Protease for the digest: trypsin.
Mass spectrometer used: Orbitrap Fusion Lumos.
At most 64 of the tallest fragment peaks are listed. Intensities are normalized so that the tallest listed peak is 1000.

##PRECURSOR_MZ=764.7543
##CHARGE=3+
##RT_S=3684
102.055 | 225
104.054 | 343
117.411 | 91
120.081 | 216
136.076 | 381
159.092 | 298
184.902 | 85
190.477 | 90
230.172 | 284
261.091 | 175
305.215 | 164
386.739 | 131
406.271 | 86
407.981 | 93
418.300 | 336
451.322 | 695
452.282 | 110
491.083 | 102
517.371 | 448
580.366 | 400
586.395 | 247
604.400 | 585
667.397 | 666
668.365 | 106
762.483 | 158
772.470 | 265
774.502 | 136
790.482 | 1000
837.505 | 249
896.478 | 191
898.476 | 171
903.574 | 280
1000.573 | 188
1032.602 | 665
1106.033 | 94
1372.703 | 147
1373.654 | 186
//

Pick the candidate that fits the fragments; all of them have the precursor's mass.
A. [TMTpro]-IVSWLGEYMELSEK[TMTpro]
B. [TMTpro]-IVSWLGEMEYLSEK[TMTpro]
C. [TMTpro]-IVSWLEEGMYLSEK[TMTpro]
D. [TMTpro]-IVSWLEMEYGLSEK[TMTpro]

Answer: D, [TMTpro]-IVSWLEMEYGLSEK[TMTpro].

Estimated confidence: 0.99
Fragment annotation:
790.482  b4
451.322  y1
667.397  y3
1032.602  b6
604.400  b3
517.371  b2
580.366  y2
136.076  immonium Y
104.054  immonium M
418.300  b1
159.092  immonium W
903.574  b5
772.470  b4-H2O
837.505  y5
586.395  b3-H2O
102.055  immonium E
1000.573  y6
261.091  internal EM
305.215  tag ion
762.483  y4-H2O